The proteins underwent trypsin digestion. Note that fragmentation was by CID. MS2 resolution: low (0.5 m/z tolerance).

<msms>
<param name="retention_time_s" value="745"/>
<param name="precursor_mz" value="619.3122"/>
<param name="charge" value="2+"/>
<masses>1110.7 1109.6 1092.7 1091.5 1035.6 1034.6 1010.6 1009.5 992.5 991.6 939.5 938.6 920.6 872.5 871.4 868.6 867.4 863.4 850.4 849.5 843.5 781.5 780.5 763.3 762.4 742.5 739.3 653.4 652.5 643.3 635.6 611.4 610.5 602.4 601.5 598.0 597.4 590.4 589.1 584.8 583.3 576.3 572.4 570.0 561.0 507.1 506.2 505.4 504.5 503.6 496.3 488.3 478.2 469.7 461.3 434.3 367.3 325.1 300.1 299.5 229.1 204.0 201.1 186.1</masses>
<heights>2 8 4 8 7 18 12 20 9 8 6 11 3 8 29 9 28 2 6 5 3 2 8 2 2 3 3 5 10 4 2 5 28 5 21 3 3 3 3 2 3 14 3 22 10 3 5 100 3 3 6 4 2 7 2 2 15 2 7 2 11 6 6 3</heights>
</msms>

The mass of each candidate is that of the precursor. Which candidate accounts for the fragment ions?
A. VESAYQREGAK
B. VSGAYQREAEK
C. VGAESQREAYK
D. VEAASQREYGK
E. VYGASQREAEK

(D)
Matches (b and y ions) = 6 for A, 4 for B, 5 for C, 18 for D and 5 for E.

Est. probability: 0.99
Ions assigned: y2-18 = 186.1; a2 = 201.1; y2 = 204.0; b2 = 229.1; b3 = 300.1; y3 = 367.3; y7^2+ = 434.3; y4-18 = 478.2; y4 = 496.3; y9^2+ = 505.4; y10-18^2+ = 561.0; y10^2+ = 570.0; parent-18^2+ = 610.5; y5 = 652.5; y5 isotope = 653.4; b7 = 742.5; y6-18 = 762.4; y6-17 = 763.3; y6 = 780.5; y6 isotope = 781.5; a8 = 843.5; y7-18 = 849.5; y7-17 = 850.4; y7 = 867.4; y7 isotope = 868.6; b8 = 871.4; b8 isotope = 872.5; y8-18 = 920.6; y8 = 938.6; y8 isotope = 939.5; y9-18 = 991.6; y9-17 = 992.5; y9 = 1009.5; y9 isotope = 1010.6; b9 = 1034.6; b9 isotope = 1035.6; b10 = 1091.5; b10 isotope = 1092.7